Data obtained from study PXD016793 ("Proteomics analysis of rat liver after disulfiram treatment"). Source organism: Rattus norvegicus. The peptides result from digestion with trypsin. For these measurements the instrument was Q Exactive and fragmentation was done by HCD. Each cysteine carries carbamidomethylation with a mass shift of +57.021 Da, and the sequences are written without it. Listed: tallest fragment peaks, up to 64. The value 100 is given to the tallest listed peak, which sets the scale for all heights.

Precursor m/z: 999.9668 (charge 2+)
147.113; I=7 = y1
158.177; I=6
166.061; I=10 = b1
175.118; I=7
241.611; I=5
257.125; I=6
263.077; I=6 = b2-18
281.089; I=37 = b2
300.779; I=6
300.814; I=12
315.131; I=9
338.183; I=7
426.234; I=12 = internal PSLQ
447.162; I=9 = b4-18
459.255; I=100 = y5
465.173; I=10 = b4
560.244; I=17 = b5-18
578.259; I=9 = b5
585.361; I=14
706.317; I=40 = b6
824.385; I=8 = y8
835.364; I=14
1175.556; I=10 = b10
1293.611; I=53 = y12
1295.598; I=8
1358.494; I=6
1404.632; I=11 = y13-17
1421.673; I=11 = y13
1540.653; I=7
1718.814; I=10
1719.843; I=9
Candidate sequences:
1. [+27.9949]-HDPSLQPWSVSYDPGSAK | 40%